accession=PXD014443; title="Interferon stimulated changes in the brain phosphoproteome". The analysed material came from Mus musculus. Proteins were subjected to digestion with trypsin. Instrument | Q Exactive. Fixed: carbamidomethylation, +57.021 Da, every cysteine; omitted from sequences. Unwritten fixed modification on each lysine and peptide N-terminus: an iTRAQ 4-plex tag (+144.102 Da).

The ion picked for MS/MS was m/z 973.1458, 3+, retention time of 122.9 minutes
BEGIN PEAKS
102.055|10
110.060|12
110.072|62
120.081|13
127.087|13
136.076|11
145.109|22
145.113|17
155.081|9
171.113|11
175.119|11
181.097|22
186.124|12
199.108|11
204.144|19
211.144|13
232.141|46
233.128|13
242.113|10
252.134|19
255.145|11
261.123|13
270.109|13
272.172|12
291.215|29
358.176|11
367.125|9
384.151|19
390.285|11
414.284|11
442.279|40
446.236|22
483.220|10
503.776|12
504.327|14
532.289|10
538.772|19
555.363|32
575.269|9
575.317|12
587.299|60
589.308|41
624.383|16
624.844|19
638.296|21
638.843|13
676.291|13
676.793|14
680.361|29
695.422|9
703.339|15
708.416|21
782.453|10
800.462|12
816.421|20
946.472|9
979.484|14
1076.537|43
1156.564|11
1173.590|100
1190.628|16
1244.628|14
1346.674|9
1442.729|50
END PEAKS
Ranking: {"SPLLSASHS(ph)GNVTPTAPPYLQESSPR": "70%", "SPLLS(ph)ASHSGNVTPTAPPYLQESSPR": "20%", "SPLLSAS(ph)HSGNVTPTAPPYLQESSPR": "10%"}
Localization is not certain.
Taxon: Mus musculus | Precursor neutral mass: 2916.416 Da
Assignments, taking the likeliest candidate: 175.119 y1, 272.172 y2, 446.236 y4, 703.339 y6, 816.421 y7, 979.484 y8, 1076.537 y9, 538.772 y9^2, 1173.590 y10, 587.299 y10^2, 1244.628 y11, 1442.729 y13, 232.141 b1, 442.279 b3, 555.363 b4, 800.462 b7, 638.296 b11^2, 255.145 y2-NH3, 1156.564 y10-NH3, 624.383 b5-H2O, 695.422 b6-H2O, 782.453 b7-H2O, 503.776 b9-H3PO4^2, 532.289 b10-H3PO4^2, 589.308 b11-H3PO4^2, 638.843 b12-H3PO4^2, 204.144 a1, 414.284 a3, 171.113 int. TP-CO, 181.097 int. TP-H2O, 199.108 int. TP, 211.144 int. PL, 233.128 int. PY-CO, 261.123 int. PY, 358.176 int. PPY, 102.055 imm E, 110.072 imm H, 136.076 imm Y, 145.109 tag ion